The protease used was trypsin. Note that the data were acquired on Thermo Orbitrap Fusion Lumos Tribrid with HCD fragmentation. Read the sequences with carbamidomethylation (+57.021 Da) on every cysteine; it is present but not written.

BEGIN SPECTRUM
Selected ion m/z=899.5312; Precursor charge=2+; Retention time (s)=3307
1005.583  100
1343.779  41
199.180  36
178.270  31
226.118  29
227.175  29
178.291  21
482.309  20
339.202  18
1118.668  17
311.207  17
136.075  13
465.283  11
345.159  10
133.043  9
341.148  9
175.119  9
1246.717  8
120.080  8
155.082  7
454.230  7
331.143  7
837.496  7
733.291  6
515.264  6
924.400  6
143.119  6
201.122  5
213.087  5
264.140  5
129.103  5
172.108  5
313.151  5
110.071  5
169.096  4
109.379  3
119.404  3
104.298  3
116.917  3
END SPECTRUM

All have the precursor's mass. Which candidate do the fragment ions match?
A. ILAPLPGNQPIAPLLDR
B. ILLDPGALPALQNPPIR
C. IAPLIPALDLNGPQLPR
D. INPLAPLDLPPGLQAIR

B = ILLDPGALPALQNPPIR. Matched b and y ion counts: 2 for A, 8 for B, 1 for C and 1 for D.

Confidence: 0.99
Peak assignments:
y1 175.119
y4 482.309
y7 837.496
y9 1005.583
y10 1118.668
y12 1246.717
y13 1343.779
b2 227.175
y4-17 465.283
a2 199.180
PG internal 155.082
PA internal 169.096
DP internal 213.087
PGA internal 226.118
PGAL internal 339.202
DPGA internal 341.148